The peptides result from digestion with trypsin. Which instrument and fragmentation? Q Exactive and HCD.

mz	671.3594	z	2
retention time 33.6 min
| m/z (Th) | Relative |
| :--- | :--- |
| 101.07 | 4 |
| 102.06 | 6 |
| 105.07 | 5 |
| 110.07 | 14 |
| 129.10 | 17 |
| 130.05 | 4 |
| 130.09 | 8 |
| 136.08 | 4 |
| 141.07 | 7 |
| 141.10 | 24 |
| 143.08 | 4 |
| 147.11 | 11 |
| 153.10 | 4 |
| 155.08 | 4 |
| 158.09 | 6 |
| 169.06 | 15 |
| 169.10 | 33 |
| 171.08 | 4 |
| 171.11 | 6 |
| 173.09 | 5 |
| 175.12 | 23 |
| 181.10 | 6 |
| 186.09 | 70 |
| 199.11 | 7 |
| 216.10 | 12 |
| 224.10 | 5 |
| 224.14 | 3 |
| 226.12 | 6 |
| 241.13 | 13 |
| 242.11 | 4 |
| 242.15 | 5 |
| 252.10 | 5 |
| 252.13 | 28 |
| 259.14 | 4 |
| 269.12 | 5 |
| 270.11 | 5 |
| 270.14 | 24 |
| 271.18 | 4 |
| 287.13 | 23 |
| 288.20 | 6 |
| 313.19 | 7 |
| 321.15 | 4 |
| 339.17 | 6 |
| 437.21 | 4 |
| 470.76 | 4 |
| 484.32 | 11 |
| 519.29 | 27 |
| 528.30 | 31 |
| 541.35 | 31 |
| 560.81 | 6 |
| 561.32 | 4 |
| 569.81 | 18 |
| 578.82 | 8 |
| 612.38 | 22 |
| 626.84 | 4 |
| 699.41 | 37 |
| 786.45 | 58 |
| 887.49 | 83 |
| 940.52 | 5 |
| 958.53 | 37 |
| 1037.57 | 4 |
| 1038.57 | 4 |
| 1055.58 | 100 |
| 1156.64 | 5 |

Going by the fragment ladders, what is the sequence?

With a charge of 2+, the precursor at m/z 671.3594 amounts to 1340.704 Da as a neutral molecule.

Reading the y ions from the C-terminus, with water plus a proton (19.018) as the start:
y1 175.12: +156.10 = R
y2 288.20: +113.08 = L/I
y4 484.32: +196.12 = a gap, perhaps P + V
y5 541.35: +57.03 = G
y6 612.38: +71.03 = A
y7 699.41: +87.03 = S
y8 786.45: +87.04 = S
y9 887.49: +101.04 = T
y10 958.53: +71.04 = A
y11 1055.58: +97.05 = P
y12 1156.64: +101.06 = T
From the final y ion to the whole peptide (MH+): 185.07 = a gap, perhaps A + N, or G + Q

Reading the b ions from the N-terminus, with a proton (1.007) as the start:
b2 186.09: +185.08 = a gap, perhaps A + N, or G + Q
b3 287.13: +101.04 = T

Reading, N- to C-terminus: [185.08 Da]TPATSSAG[196.12 Da]LR (unresolved stretches are given as masses). Each L may be isoleucine.

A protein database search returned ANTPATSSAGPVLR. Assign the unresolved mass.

185.08 Da is AN, whose residues add up to 185.080.
196.12 Da is PV, whose residues add up to 196.121.
Whole peptide: calculated 1340.705 Da, measured 1340.704.

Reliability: 99%
Peaks accounted for:
  141.10 internal PA-CO
  155.08 internal GP
  158.09 a2
  169.06 b2-NH3
  169.10 internal PA
  171.11 internal TP-CO
  173.09 internal AT
  175.12 y1
  181.10 internal TP-H2O
  186.09 b2
  199.11 internal TP
  216.10 internal NT
  226.12 internal AGP
  252.13 internal TPA-H2O
  259.14 a3
  269.12 b3-H2O
  270.11 b3-NH3
  270.14 internal TPA
  271.18 y2-NH3
  287.13 b3
  288.20 y2
  437.21 b5-H2O
  470.76 y10-H2O++
  484.32 y4
  519.29 y11-H2O++
  528.30 y11++
  541.35 y5
  569.81 y12-H2O++
  578.82 y12++
  612.38 y6
  626.84 y13-H2O++
  699.41 y7
  786.45 y8
  887.49 y9
  940.52 y10-H2O
  958.53 y10
  1037.57 y11-H2O
  1038.57 y11-H2O isotope
  1055.58 y11
  1156.64 y12